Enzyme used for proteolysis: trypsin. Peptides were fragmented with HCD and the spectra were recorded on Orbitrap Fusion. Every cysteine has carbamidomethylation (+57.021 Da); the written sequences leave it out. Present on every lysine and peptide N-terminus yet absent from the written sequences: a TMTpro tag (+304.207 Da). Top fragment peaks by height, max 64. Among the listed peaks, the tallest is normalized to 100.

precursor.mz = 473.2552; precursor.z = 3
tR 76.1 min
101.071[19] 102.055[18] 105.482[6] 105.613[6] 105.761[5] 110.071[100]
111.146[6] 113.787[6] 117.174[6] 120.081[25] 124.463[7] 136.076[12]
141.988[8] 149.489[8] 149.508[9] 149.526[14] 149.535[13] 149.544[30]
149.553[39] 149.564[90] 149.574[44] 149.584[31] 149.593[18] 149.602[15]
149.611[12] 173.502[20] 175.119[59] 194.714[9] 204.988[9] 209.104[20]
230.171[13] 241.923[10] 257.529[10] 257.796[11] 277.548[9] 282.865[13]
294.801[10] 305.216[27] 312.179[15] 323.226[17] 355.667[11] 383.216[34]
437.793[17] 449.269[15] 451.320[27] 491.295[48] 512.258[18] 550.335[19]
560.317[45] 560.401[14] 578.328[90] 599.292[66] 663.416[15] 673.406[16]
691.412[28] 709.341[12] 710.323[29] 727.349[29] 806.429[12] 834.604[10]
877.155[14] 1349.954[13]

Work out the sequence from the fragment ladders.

Given a precursor m/z of 473.2552 and a charge of 3+, the neutral mass equals 1416.744 Da.

y series from the C-terminal end, starting value H2O + H+ (19.018):
y1 175.119: +156.101 = R
y2 312.179: +137.060 = H
y3 383.216: +71.037 = A
y4 512.258: +129.042 = E
y5 599.292: +87.034 = S
y6 727.349: +128.057 = Q
From the last y ion to the intact peptide (MH+): 690.40 = a stretch of undetermined residues

The b-ion series, read from the N-terminus, with a start of 1.007 (one proton):
b1 491.295: +490.288 = W with the terminal +304.21
b2 578.328: +87.033 = S
b3 691.412: +113.084 = L/I

The matching peptide is WSLQSEAHR; 1416.743 Da is its calculated mass. Telling L from I takes more than these masses.

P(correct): 99%
Fragment matches:
Q immonium: 101.071
E immonium: 102.055
H immonium: 110.071
y1: 175.119
int(AH): 209.104
tag ion: 305.216
y2: 312.179
y6-17^2: 355.667
y3: 383.216
b1: 491.295
y4: 512.258
a2: 550.335
b2-18: 560.317
b2: 578.328
y5: 599.292
a3: 663.416
b3-18: 673.406
b3: 691.412
y6-18: 709.341
y6-17: 710.323
y6: 727.349